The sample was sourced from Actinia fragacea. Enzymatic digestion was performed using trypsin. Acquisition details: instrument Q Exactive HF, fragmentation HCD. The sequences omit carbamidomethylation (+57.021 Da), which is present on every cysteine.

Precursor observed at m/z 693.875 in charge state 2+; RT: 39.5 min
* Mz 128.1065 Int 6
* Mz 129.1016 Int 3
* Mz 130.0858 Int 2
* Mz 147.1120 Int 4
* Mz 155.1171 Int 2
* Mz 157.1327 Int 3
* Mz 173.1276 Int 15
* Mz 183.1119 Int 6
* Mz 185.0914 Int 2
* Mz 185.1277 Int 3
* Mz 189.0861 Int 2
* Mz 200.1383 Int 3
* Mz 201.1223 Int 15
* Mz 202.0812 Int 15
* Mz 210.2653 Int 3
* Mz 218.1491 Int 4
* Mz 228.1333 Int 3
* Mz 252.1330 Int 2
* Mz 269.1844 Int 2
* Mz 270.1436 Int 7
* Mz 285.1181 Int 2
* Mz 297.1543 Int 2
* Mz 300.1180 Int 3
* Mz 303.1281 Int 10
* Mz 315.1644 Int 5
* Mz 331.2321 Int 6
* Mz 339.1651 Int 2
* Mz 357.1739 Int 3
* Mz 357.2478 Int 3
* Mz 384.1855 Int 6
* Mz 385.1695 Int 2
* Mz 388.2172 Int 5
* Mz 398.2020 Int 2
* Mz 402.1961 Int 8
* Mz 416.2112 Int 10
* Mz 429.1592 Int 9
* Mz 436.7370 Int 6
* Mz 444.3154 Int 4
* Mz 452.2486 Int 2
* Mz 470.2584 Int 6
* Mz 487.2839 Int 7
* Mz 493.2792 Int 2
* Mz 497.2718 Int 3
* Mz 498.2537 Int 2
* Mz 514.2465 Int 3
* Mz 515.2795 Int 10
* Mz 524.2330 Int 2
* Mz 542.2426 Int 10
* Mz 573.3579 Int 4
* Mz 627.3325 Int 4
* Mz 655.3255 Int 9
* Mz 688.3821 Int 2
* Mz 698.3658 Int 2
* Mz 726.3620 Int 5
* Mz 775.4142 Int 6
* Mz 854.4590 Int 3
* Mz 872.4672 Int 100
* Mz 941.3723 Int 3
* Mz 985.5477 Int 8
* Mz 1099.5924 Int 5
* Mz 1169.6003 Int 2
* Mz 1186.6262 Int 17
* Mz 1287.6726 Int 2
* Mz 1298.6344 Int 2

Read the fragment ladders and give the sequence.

Given a precursor m/z of 693.875 and a charge of 2+, the neutral mass equals 1385.735 Da.

y series read C-terminus first; origin at water plus a proton (19.018):
y1 147.1120: +128.0942 = K
y2 218.1491: +71.0371 = A
y3 331.2321: +113.0830 = L/I
y4 444.3154: +113.0833 = L/I
y5 573.3579: +129.0425 = E
y6 688.3821: +115.0242 = D
y7 775.4142: +87.0321 = S
y8 872.4672: +97.0530 = P
y9 985.5477: +113.0805 = L/I
y10 1099.5924: +114.0447 = N
y11 1186.6262: +87.0338 = S
y12 1287.6726: +101.0464 = T
From the last y ion up to MH+: 99.07 = V

b ions read from the N-terminal end; the starting point is a proton (1.007):
b2 201.1223: +200.1150 = maybe L/I + S, or T + V; order not shown
b4 402.1961: +201.0738 = maybe N + S; order not shown
b5 515.2795: +113.0834 = L/I
b? 1169.6003: +654.3208 = an unassigned stretch
How far from the last b ion to MH+ minus water? 199.13 = maybe A + K; order not shown

Sequence matched: VTSNLPSDEILAK (theoretical mass 1385.740 Da). Note that the steps do not separate L from I.

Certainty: 99%
Fragment matches: 129.10 is y1-H2O, 130.09 is y1-NH3, 147.11 is y1, 157.13 is internal LA-CO, 173.13 is a2, 183.11 is b2-H2O, 185.09 is internal PS, 185.13 is internal LA, 189.09 is internal TS, 200.14 is y2-H2O, 201.12 is b2, 202.08 is internal SN, 218.15 is y2, 228.13 is internal NL, 270.14 is b3-H2O, 285.12 is internal TSN-H2O, 297.15 is internal SNL-H2O, 300.12 is internal PSD, 303.13 is internal TSN, 315.16 is internal SNL, 331.23 is y3, 384.19 is b4-H2O, 385.17 is b4-NH3, 402.20 is b4, 416.21 is internal TSNL, 429.16 is internal PSDE, 436.74 is y8++, 444.32 is y4, 487.28 is a5, 493.28 is y9++, 497.27 is b5-H2O, 498.25 is b5-NH3, 515.28 is b5, 542.24 is internal PSDEI, 573.36 is y5, 655.33 is internal PSDEIL, 688.38 is y6, 775.41 is y7, 854.46 is y8-H2O, 872.47 is y8, 985.55 is y9, 1099.59 is y10, 1169.60 is b11, 1186.63 is y11, 1287.67 is y12